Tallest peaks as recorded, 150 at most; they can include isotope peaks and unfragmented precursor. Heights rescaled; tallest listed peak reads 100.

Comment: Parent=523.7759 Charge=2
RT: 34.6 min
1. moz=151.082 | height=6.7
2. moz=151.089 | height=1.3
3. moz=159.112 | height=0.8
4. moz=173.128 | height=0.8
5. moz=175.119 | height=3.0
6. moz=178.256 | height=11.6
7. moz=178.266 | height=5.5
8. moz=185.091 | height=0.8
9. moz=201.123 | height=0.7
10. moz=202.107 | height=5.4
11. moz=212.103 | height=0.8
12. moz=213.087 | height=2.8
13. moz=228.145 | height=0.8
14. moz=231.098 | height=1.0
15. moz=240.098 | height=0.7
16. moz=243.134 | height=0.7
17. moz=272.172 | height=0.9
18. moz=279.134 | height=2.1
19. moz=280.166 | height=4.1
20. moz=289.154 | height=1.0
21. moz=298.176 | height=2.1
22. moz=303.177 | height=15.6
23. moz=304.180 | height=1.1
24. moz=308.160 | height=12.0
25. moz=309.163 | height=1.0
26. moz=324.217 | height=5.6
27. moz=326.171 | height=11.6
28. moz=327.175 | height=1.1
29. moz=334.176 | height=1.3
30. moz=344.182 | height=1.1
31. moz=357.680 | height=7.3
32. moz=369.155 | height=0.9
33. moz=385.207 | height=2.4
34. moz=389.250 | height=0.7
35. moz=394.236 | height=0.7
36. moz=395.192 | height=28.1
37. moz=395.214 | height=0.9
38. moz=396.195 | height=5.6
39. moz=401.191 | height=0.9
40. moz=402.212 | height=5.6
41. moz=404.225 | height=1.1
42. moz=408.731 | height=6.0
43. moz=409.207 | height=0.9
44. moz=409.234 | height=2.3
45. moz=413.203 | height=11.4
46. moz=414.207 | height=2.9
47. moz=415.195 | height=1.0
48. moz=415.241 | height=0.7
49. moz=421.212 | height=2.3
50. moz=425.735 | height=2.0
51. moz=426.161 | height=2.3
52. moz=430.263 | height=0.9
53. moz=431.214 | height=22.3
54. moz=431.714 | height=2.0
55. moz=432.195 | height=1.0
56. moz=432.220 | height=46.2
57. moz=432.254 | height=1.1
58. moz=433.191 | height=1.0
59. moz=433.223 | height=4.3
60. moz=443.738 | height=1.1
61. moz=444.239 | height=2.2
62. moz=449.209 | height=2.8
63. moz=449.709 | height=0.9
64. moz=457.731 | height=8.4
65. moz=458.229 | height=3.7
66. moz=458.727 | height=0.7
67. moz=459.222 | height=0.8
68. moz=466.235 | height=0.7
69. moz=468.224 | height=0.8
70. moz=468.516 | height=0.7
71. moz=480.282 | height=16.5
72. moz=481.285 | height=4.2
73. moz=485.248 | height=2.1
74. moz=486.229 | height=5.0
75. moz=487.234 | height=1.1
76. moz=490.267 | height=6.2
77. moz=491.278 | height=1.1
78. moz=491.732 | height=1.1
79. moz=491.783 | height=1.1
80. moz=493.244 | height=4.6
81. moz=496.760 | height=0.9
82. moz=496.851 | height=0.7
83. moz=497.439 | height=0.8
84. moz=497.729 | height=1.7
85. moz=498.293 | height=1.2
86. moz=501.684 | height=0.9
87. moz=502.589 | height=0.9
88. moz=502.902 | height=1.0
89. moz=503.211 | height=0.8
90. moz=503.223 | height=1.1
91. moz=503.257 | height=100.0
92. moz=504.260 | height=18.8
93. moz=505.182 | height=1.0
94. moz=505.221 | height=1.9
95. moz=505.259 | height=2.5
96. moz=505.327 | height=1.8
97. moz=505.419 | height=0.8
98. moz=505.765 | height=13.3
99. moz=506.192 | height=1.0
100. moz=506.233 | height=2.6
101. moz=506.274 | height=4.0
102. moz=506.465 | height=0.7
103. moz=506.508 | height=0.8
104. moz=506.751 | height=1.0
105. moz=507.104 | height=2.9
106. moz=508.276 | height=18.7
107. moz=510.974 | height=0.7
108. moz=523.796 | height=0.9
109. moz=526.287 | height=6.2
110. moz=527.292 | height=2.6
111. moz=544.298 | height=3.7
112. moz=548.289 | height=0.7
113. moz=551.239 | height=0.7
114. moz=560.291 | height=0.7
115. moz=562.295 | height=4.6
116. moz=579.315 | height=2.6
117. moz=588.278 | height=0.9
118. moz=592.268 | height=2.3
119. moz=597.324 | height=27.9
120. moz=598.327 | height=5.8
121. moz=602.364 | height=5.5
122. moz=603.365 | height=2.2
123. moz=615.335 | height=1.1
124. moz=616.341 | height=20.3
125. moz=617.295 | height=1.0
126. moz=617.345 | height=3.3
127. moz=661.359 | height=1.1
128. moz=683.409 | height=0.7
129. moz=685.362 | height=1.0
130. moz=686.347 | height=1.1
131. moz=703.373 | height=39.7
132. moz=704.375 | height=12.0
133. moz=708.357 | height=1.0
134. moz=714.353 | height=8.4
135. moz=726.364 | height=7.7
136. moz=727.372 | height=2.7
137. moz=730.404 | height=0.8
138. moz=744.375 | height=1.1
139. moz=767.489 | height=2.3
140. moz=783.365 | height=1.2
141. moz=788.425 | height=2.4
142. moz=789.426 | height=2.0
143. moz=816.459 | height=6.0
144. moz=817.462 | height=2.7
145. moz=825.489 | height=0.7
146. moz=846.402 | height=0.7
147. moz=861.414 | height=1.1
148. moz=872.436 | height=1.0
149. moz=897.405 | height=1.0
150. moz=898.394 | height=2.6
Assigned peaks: 175.119: y1+, 303.177: y2+, 432.220: y3+, 503.257: y4+, 616.341: y5+, 703.373: y6+, 816.459: y7+, 408.731: y7++, 231.098: b2+, 344.182: b3+, 431.214: b4+, 544.298: b5+, 615.335: b6+, 744.375: b7+, 872.436: b8+, 414.207: y3-H2O+, 415.195: y3-NH3+, 485.248: y4-H2O+, 486.229: y4-NH3+, 685.362: y6-H2O+, 686.347: y6-NH3+, 213.087: b2-H2O+, 326.171: b3-H2O+, 413.203: b4-H2O+, 526.287: b5-H2O+, 597.324: b6-H2O+, 726.364: b7-H2O+, 173.128: internal IS-CO, 201.123: internal IS, 304.180: y2+ iso1, 327.175: b3-H2O+ iso1, 409.234: y7++ iso1, 433.223: y3+ iso1, 487.234: y4-NH3+ iso1, 504.260: y4+ iso1, 505.259: y4+ iso2, 527.292: b5-H2O+ iso1, 598.327: b6-H2O+ iso1, 617.345: y5+ iso1, 704.375: y6+ iso1, 727.372: b7-H2O+ iso1, 817.462: y7+ iso1
Plausible peptides:
- ETISLAEQR (confident)
Elemental formula: C43H75N13O17; Monoisotopic mass: 1045.5404 Da; Error: -3.0 ppm; Cleavages seen: 7 of 8; Protein match: SH3 domain-binding protein 5 (SH3BP5, O60239); Observed mass: 1045.537 Da

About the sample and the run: Taxonomy: Homo sapiens. Experimental condition: material: brain tumor tissue; clinical group: medulloblastoma; extract: HLA class I immunoprecipitation (W6/32). The samples were not digested with a protease. Data were collected with CID fragmentation on Orbitrap Fusion Lumos.